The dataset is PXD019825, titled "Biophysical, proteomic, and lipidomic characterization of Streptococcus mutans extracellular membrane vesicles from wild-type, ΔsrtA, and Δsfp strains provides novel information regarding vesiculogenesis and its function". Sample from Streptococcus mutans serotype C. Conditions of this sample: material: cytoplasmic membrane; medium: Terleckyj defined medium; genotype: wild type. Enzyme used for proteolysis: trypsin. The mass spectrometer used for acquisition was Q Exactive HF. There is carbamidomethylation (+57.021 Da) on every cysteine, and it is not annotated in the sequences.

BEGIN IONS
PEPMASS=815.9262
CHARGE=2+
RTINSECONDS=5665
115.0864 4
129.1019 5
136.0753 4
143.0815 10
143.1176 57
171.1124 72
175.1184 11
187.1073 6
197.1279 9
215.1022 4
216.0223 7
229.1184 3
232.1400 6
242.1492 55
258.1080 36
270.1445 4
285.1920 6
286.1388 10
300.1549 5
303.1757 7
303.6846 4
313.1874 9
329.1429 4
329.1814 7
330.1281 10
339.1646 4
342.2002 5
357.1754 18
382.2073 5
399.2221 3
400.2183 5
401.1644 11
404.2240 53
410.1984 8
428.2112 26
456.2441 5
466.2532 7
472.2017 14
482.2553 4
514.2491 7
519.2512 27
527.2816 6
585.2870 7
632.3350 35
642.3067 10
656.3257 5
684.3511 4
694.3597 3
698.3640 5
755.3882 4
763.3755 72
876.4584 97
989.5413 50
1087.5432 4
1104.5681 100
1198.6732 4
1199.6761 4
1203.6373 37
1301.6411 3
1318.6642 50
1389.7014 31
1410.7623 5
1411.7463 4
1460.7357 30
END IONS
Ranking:
#1 AVAADVDILMIDTAGR (99%)
Chemical formula: C69H119N19O24S; Theoretical neutral mass: 1629.8396 Da; Matched intensity: 88%; Backbone bonds with an ion: 14 of 15; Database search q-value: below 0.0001; Measured neutral mass: 1629.838 Da; Order not shown by the fragments: A1-V2
Fragment matches: 1104.5681 y10; 876.4584 y8; 763.3755 y7; 171.1124 b2; 143.1176 a2; 242.1492 b3; 404.2240 y4; 989.5413 y9; 1318.6642 y12; 1203.6373 y11; 258.1080 internal AAD; 632.3350 y6; 1389.7014 y13; 1460.7357 y14; 519.2512 y5; 428.2112 b5; 357.1754 internal VAAD; 401.1644 internal ADVD; 175.1184 y1; 642.3067 b7; 143.0815 internal AA; 286.1388 internal ADV; 330.1281 internal DVD; 313.1874 b4; 410.1984 b5-H2O; 303.1757 y3; 187.1073 internal DV-CO; 232.1400 y2; 527.2816 b6; 285.1920 a4; 342.2002 internal DIL; 400.2183 a5; 1087.5432 y10-NH3; 755.3882 b8; 215.1022 internal DV; 115.0864 internal AA-CO; 229.1184 internal DI; 1301.6411 y12-NH3